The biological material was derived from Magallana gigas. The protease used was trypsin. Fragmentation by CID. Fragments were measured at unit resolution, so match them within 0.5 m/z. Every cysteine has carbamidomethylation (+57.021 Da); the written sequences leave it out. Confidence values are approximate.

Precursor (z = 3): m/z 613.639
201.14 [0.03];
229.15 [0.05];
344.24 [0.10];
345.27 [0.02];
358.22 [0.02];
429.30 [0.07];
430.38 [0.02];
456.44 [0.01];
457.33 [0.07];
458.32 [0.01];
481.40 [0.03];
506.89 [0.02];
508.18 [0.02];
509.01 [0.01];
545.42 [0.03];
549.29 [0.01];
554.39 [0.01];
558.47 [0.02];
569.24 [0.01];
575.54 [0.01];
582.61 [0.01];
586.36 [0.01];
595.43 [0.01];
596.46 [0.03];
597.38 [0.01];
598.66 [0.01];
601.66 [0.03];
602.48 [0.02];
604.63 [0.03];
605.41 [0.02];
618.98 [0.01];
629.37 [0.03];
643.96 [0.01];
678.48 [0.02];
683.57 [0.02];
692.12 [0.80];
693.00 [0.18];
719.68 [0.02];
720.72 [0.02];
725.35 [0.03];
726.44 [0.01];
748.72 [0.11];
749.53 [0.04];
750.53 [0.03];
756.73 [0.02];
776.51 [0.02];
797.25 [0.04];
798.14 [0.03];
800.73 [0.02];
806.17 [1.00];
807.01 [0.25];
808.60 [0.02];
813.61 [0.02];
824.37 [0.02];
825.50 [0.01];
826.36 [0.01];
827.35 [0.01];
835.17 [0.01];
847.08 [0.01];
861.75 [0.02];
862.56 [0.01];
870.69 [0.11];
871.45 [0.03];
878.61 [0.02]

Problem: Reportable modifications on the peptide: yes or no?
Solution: No modification to report.

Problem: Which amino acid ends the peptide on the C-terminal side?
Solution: R (arginine).

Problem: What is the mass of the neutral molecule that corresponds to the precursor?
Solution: The neutral mass is 1837.895 Da, from (m/z − 1.00728) × 3.

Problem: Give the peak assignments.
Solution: 629.37 -> y5+, 506.89 -> y8++, 692.12 -> y11++, 748.72 -> y12++, 806.17 -> y13++, 870.69 -> y14++, 229.15 -> b2+, 344.24 -> b3+, 201.14 -> a2+

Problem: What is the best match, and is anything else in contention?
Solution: VEDLPSWVHFPEVER [99%]

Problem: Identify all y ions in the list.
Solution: y5, y8, y11, y12, y13 and y14.

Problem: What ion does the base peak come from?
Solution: At m/z 806.17 the ion is y13++, which denotes the last 13 residues (DLPSWVHFPEVER), charge 2+.